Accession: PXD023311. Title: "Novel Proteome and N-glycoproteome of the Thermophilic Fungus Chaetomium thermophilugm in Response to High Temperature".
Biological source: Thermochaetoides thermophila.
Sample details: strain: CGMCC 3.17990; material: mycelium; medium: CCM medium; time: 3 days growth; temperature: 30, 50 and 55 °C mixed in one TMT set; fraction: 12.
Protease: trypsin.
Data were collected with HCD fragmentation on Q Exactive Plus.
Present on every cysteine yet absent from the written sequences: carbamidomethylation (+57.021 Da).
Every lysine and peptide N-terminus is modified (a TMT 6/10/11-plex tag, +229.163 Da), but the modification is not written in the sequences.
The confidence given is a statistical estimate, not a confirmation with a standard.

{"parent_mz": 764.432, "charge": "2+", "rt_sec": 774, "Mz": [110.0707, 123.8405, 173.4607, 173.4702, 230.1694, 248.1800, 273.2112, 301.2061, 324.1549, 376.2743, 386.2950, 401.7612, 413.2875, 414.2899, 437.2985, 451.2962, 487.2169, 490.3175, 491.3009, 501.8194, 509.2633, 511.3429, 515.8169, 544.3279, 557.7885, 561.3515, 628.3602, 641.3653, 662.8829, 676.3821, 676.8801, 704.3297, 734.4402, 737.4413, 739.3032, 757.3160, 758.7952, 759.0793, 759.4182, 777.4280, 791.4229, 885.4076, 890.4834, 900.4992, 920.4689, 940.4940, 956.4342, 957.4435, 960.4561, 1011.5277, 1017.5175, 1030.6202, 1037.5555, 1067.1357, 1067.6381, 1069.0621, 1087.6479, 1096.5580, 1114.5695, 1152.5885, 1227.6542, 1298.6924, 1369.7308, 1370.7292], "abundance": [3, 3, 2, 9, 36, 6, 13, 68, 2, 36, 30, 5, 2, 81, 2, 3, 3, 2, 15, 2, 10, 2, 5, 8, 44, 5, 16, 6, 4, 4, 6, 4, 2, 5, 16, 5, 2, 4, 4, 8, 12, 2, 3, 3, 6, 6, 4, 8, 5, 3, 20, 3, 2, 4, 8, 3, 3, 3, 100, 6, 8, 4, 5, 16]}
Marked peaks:
376.2743  y1 +K
491.3009  y2 +D
628.3602  y3 +H
791.4229  y4 +Y
920.4689  y5 +E
1017.5175  y6 +P
509.2633  y6^2
1114.5695  y7 +P
557.7885  y7^2
1227.6542  y8 +I
301.2061  b1 +A
414.2899  b2 +I
511.3429  b3 +P
737.4413  b5 +PE
900.4992  b6 +Y
1037.5555  b7 +H
1152.5885  b8 +D
1096.5580  y7-H2O
273.2112  a1
386.2950  a2
324.1549  internal PPE
487.2169  internal PPEY
739.3032  internal PPEYHD
110.0707  Imm-H
230.1694  whole tag
Peptide call: AIPPEYHDK - confident, 99%
Elemental formula: C65[13C]8H112N14[15N]2O19
Calculated mass: 1526.8499 Da
Explained intensity: 75%
From protein: Cyclin-dependent kinases regulatory subunit (CTHT_0058520, G0SCV6)
Location: 65-73
Organism: Chaetomium thermophilum
Order not shown by the fragments: none